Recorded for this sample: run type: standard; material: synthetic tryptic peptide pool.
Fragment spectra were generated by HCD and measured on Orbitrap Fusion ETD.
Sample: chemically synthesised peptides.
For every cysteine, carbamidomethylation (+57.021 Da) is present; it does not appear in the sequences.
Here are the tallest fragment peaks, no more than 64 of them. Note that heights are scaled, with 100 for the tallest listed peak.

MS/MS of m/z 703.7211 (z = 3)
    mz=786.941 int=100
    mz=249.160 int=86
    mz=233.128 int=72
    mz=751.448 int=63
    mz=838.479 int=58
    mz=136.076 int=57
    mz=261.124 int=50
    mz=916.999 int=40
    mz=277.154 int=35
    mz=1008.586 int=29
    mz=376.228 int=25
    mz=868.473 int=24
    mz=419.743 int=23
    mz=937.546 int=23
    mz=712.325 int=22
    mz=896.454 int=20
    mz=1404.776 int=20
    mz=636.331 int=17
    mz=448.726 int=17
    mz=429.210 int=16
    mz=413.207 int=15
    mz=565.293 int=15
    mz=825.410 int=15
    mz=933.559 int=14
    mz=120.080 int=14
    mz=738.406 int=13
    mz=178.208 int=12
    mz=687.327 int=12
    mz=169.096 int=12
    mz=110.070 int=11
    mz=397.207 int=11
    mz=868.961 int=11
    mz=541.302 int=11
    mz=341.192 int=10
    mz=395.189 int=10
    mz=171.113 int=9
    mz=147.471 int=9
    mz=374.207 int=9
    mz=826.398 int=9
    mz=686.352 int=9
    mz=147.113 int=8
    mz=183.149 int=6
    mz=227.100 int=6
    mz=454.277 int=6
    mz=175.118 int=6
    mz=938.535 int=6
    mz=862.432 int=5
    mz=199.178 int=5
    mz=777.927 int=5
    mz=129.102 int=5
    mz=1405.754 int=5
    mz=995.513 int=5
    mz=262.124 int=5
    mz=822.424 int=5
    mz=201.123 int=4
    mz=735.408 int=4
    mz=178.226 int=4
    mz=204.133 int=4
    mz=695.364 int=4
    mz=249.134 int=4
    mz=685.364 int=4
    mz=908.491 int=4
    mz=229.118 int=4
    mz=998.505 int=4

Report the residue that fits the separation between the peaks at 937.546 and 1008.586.
With a residue mass of 71.037, alanine (A) matches the gap of 71.040.

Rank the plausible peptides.
1. YLPYPAPEGIAVSPLSLHGK | confident

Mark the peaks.
imm. H: 110.07
y1-H2O: 129.10
imm. Y: 136.08
y1: 147.11
PA internal: 169.10
GI internal: 171.11
LS internal: 201.12
y2: 204.13
PE internal: 227.10
PY-CO internal: 233.13
a2: 249.16
PY internal: 261.12
PY internal M+1: 262.12
b2: 277.15
y3: 341.19
b3: 374.21
y7(2+): 376.23
PAPE internal: 395.19
PEGI internal: 397.21
y8(2+): 419.74
PYPA internal: 429.21
y4: 454.28
y5: 541.30
PAPEGI internal: 565.29
y15(2+): 738.41
y7: 751.45
y16-H2O(2+): 777.93
y16(2+): 786.94
y8: 838.48
y17(2+): 868.47
y17(2+) M+1: 868.96
y18-NH3(2+): 908.49
y18(2+): 917.00
y9: 937.55
y9 M+1: 938.54
y10: 1008.59
y14: 1404.78

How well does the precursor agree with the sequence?
By calculation the m/z is 703.7175, which means an error of +5.1 ppm.

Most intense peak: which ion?
What appears at m/z 786.941 is y16(2+), namely the last 16 residues (PAPEGIAVSPLSLHGK), charge 2+.

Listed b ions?
b2 and b3.